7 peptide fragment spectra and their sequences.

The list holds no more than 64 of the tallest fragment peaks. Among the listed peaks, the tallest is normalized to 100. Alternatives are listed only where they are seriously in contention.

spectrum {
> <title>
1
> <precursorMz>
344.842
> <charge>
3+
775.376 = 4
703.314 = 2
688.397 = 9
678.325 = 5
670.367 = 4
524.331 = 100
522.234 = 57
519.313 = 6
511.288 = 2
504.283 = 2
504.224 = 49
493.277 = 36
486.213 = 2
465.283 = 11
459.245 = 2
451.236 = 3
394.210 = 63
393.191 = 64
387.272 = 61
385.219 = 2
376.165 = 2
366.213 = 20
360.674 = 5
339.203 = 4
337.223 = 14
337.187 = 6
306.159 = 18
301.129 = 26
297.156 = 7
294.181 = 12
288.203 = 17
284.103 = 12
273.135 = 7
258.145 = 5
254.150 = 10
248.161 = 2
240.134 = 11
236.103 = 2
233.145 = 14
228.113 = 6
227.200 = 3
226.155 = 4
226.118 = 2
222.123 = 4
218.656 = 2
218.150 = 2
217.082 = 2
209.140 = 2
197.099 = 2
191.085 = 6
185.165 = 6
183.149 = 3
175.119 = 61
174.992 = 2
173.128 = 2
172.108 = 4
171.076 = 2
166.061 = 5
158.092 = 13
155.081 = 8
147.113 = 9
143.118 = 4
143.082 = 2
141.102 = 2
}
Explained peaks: {"175.119": "y1", "306.159": "y2", "393.191": "y3", "197.099": "y3^2", "522.234": "y4", "678.325": "y6", "775.376": "y7", "258.145": "b2", "511.288": "b5", "158.092": "y1-NH3", "376.165": "y3-NH3", "504.224": "y4-H2O", "240.134": "b2-H2O", "337.187": "b3-H2O", "394.210": "b4-H2O", "493.277": "b5-H2O", "155.081": "PG internal", "217.082": "ES internal", "226.155": "KP internal", "254.150": "PGV internal"}
Proposed peptide: EKPGVESMR (99%)
Protein: Nck-associated protein 1 (Nckap1, P28660)
Organism: Mus musculus

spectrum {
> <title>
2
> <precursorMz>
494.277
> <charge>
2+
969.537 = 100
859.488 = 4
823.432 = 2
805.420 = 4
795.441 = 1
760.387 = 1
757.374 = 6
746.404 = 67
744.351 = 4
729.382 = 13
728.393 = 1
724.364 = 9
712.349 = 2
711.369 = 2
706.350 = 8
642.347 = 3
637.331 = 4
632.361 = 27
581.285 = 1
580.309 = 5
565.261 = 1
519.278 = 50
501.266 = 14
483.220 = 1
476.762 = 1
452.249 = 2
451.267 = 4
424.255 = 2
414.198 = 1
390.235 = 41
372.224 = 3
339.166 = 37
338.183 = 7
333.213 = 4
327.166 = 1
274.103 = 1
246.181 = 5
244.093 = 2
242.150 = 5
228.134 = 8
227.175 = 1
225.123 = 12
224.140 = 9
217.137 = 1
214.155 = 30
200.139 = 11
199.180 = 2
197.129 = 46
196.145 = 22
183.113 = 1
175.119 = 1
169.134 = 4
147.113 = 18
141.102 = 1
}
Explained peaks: {"147.113": "y1", "246.181": "y2", "333.213": "y3", "390.235": "y4", "519.278": "y5", "632.361": "y6", "746.404": "y7", "859.488": "y8", "242.150": "b2", "372.224": "y4-H2O", "501.266": "y5-H2O", "728.393": "y7-H2O", "729.382": "y7-NH3", "224.140": "b2-H2O", "225.123": "b2-NH3", "338.183": "b3-H2O", "339.166": "b3-NH3", "451.267": "b4-H2O", "452.249": "b4-NH3", "580.309": "b5-H2O", "637.331": "b6-H2O", "724.364": "b7-H2O", "823.432": "b8-H2O", "214.155": "a2", "200.139": "IN-CO internal", "228.134": "IN internal", "274.103": "EGS internal", "414.198": "NLEG internal"}
Proposed peptide: QINLEGSVK (99%)
Protein: Caveolae-associated protein 2 (Cavin2, Q63918)
Organism: Mus musculus

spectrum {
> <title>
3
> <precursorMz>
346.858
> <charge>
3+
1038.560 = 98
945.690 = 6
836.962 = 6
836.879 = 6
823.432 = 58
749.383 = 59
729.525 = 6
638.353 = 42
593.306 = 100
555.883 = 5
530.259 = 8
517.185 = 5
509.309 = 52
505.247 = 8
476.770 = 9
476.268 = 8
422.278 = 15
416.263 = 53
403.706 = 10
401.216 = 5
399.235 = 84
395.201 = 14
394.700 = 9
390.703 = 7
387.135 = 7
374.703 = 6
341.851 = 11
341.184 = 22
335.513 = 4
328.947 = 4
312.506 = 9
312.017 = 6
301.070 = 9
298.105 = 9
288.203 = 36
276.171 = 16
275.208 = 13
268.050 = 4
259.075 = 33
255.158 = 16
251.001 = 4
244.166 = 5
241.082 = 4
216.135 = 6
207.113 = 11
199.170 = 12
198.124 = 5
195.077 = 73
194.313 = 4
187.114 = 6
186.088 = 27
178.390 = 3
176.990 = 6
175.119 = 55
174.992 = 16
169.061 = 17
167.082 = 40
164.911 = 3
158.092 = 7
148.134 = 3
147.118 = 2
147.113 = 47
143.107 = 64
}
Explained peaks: {"147.113": "y1", "275.208": "y2", "422.278": "y3", "509.309": "y4", "255.158": "y4^2", "638.353": "y5", "823.432": "y7", "476.268": "y8^2", "216.135": "b2", "401.216": "b4", "530.259": "b5", "749.383": "y6-NH3", "374.703": "y6-H2O^2", "403.706": "y7-NH3^2", "198.124": "b2-H2O", "341.184": "prec-NH3^3", "1038.560": "prec"}
Proposed peptide: SKGQESFKK (99%)
Protein: Nucleophosmin (Npm1, Q61937)
Organism: Mus musculus

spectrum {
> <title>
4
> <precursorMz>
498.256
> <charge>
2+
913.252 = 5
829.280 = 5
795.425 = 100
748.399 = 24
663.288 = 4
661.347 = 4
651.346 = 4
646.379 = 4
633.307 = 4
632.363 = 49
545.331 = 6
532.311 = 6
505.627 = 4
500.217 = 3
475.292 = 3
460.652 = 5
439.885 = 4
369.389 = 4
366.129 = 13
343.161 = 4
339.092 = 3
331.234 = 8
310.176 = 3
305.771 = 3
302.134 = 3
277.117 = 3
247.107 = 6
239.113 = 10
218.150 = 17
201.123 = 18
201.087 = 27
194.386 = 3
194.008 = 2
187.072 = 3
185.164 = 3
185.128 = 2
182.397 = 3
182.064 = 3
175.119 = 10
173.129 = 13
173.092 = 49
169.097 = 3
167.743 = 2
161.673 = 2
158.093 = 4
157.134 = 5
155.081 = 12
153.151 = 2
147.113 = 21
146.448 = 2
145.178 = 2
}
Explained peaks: {"147.113": "y1", "218.150": "y2", "331.234": "y3", "545.331": "y5", "632.363": "y6", "795.425": "y7", "201.087": "b2", "201.123": "y2-NH3", "173.092": "a2", "157.134": "LA-CO internal", "185.128": "LA internal", "302.134": "SDV internal", "366.129": "YSD internal"}
Proposed peptide: AEYSDVLAK (99%)
Protein: Transcription factor Gibbin (Ahdc1, Q6PAL7)
Organism: Mus musculus

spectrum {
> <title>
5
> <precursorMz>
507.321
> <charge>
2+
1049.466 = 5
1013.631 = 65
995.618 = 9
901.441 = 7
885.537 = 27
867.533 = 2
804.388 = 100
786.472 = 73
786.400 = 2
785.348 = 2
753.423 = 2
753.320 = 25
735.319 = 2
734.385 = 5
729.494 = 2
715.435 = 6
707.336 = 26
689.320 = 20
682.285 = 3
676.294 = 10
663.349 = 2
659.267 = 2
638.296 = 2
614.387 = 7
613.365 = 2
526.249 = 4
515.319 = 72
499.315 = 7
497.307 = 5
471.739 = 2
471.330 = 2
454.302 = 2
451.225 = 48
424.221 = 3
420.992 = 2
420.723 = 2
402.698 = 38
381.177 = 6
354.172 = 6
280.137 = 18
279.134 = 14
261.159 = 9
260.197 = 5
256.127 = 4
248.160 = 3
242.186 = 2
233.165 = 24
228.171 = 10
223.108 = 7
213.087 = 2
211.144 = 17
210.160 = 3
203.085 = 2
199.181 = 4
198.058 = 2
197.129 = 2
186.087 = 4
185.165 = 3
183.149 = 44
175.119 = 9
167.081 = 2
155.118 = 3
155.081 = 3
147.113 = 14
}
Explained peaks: {"147.113": "y1", "260.197": "y2", "515.319": "y5", "614.387": "y6", "715.435": "y7", "786.472": "y8", "885.537": "y9", "228.171": "b2", "867.533": "b9", "242.186": "y2-H2O", "497.307": "y5-H2O", "210.160": "b2-H2O", "211.144": "b2-NH3", "1013.631": "prec", "256.127": "PGT internal"}
Proposed peptide: KVATVPGTLK (99%)
Protein: Large ribosomal subunit protein uL30 (Rpl7, P14148)
Organism: Mus musculus

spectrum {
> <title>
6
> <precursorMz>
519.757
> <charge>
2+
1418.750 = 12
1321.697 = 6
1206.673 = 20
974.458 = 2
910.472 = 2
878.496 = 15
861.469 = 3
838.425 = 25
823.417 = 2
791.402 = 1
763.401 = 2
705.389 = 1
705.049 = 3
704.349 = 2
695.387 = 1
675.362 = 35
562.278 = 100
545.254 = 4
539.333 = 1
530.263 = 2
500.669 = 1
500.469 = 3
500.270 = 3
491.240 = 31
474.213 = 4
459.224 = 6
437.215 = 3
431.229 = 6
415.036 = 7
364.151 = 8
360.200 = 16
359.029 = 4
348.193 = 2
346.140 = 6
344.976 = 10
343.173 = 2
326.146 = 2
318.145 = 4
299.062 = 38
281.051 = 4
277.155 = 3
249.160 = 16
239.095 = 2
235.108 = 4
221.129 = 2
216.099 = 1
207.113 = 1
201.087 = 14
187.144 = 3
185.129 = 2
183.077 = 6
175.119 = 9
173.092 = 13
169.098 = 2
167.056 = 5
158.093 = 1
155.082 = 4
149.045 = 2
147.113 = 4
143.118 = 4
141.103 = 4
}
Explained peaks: {"175.119": "y1", "360.200": "y3", "491.240": "y4", "562.278": "y5", "675.362": "y6", "838.425": "y7", "201.087": "b2", "364.151": "b3", "158.093": "y1-NH3", "343.173": "y3-NH3", "474.213": "y4-NH3", "545.254": "y5-NH3", "183.077": "b2-H2O", "346.140": "b3-H2O", "459.224": "b4-H2O", "530.263": "b5-H2O", "173.092": "a2", "185.129": "IA internal", "207.113": "AY-CO internal", "235.108": "AY internal", "249.160": "YI-CO internal", "277.155": "YI internal", "348.193": "AYI internal"}
Proposed peptide: EAYIAMGQR (99%)
Protein: General transcription factor IIE subunit 1 (Gtf2e1, Q9D0D5)
Organism: Mus musculus

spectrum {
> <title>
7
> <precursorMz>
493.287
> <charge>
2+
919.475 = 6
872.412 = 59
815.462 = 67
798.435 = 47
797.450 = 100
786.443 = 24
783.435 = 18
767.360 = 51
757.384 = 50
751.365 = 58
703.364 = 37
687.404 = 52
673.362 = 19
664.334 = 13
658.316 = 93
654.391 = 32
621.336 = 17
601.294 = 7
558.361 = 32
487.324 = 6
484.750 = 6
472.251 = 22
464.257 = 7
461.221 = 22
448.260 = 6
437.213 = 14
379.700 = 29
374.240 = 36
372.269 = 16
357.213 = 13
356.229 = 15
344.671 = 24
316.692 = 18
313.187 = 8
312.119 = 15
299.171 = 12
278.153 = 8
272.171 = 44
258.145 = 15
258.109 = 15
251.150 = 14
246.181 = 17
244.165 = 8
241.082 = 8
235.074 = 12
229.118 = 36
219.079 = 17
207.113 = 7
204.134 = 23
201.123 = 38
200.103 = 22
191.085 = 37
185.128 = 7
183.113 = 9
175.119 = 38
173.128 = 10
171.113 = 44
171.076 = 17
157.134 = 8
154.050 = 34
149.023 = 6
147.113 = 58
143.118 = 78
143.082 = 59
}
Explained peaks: {"147.113": "y1", "246.181": "y2", "374.240": "y3", "487.324": "y4", "244.165": "y4^2", "558.361": "y5", "687.404": "y6", "815.462": "y7", "171.113": "b2", "299.171": "b3", "356.229": "y3-H2O", "357.213": "y3-NH3", "797.450": "y7-H2O", "798.435": "y7-NH3", "143.118": "a2", "313.187": "AIQ internal"}
Proposed peptide: AVQEAIQVK (99%)
Protein: Serine/threonine-protein kinase SMG1 (Smg1, Q8BKX6)
Organism: Mus musculus

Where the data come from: The sample is from Mus musculus. Digestion of the proteins employed trypsin. For these measurements the instrument was Q Exactive HF. The peak lists were processed by MaxQuant, which moves fragments of known charge to their 1+ m/z.